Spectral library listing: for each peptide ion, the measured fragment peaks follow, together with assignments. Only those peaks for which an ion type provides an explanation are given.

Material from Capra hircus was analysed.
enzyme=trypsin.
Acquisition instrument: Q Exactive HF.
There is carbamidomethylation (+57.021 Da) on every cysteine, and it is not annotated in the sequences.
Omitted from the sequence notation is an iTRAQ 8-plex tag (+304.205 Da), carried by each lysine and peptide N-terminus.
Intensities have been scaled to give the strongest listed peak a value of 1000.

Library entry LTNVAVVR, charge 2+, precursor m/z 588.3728
m/z: 112.087 | int: 88 | assignment: immonium R-NH3
m/z: 158.093 | int: 151 | assignment: y1-NH3
m/z: 175.119 | int: 1000 | assignment: y1
m/z: 257.161 | int: 215 | assignment: y2-NH3
m/z: 274.188 | int: 138 | assignment: y2
m/z: 285.156 | int: 87 | assignment: internal-NVA
m/z: 315.166 | int: 108 | assignment: internal-TNV
m/z: 356.229 | int: 69 | assignment: y3-NH3
m/z: 373.259 | int: 91 | assignment: y3
m/z: 386.203 | int: 150 | assignment: internal-TNVA
m/z: 390.299 | int: 93 | assignment: a1
m/z: 418.293 | int: 455 | assignment: b1
m/z: 444.293 | int: 222 | assignment: y4
m/z: 519.341 | int: 66 | assignment: b2
m/z: 543.362 | int: 143 | assignment: y5
m/z: 633.384 | int: 494 | assignment: b3
m/z: 640.378 | int: 98 | assignment: y6-NH3
m/z: 657.404 | int: 313 | assignment: y6
m/z: 704.457 | int: 74 | assignment: a4
m/z: 732.453 | int: 279 | assignment: b4
m/z: 758.453 | int: 804 | assignment: y7
m/z: 803.489 | int: 370 | assignment: b5
m/z: 902.560 | int: 102 | assignment: b6
P(correct): 99%

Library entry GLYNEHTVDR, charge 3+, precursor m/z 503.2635
m/z: 102.055 | int: 75 | assignment: immonium E
m/z: 110.071 | int: 1000 | assignment: immonium H
m/z: 112.087 | int: 89 | assignment: immonium R-NH3
m/z: 136.076 | int: 541 | assignment: immonium Y
m/z: 158.093 | int: 86 | assignment: y1-NH3
m/z: 175.119 | int: 682 | assignment: y1
m/z: 273.121 | int: 106 | assignment: y2-NH3
m/z: 290.146 | int: 65 | assignment: y2
m/z: 305.211 | int: 113 | assignment: cleaved tag
m/z: 362.231 | int: 359 | assignment: b1
m/z: 389.214 | int: 68 | assignment: y3
m/z: 447.323 | int: 128 | assignment: a2
m/z: 475.317 | int: 229 | assignment: b2
m/z: 490.262 | int: 151 | assignment: y4
m/z: 627.319 | int: 87 | assignment: y5
m/z: 752.430 | int: 50 | assignment: b4
P(correct): 99%

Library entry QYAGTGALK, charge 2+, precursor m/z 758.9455
m/z: 136.076 | int: 76 | assignment: immonium Y
m/z: 305.209 | int: 173 | assignment: cleaved tag
m/z: 405.273 | int: 199 | assignment: a1
m/z: 433.266 | int: 1000 | assignment: b1
m/z: 451.314 | int: 455 | assignment: y1
m/z: 564.396 | int: 160 | assignment: y2
m/z: 568.337 | int: 236 | assignment: a2
m/z: 596.330 | int: 396 | assignment: b2
m/z: 639.372 | int: 91 | assignment: a3
m/z: 667.364 | int: 314 | assignment: b3
m/z: 692.460 | int: 133 | assignment: y4
m/z: 724.391 | int: 128 | assignment: b4
m/z: 825.438 | int: 60 | assignment: b5
m/z: 850.529 | int: 166 | assignment: y6
m/z: 882.463 | int: 173 | assignment: b6
m/z: 921.563 | int: 163 | assignment: y7
m/z: 953.501 | int: 247 | assignment: b7
m/z: 1066.568 | int: 102 | assignment: b8
m/z: 1084.619 | int: 187 | assignment: y8
P(correct): 99%

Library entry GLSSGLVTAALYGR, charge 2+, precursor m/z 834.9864
m/z: 112.087 | int: 148 | assignment: immonium R-NH3
m/z: 136.076 | int: 326 | assignment: immonium Y
m/z: 158.092 | int: 125 | assignment: y1-NH3
m/z: 175.119 | int: 593 | assignment: y1
m/z: 215.114 | int: 118 | assignment: y2-NH3
m/z: 232.140 | int: 142 | assignment: y2
m/z: 362.231 | int: 1000 | assignment: b1
m/z: 378.177 | int: 237 | assignment: y3-NH3
m/z: 447.321 | int: 352 | assignment: a2
m/z: 475.317 | int: 320 | assignment: b2
m/z: 508.288 | int: 180 | assignment: y4
m/z: 579.325 | int: 153 | assignment: y5
m/z: 706.402 | int: 220 | assignment: b5
m/z: 751.412 | int: 208 | assignment: y7
m/z: 819.488 | int: 284 | assignment: b6
m/z: 850.465 | int: 189 | assignment: y8
m/z: 1020.588 | int: 143 | assignment: y10
m/z: 1107.624 | int: 174 | assignment: y11
m/z: 1194.637 | int: 180 | assignment: y12
P(correct): 90%

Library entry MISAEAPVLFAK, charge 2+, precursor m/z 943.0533
m/z: 436.251 | int: 1000 | assignment: b1
m/z: 549.334 | int: 329 | assignment: b2
m/z: 636.359 | int: 280 | assignment: b3
m/z: 836.452 | int: 285 | assignment: b5
m/z: 907.476 | int: 424 | assignment: b6
m/z: 1004.554 | int: 284 | assignment: b7
P(correct): 99%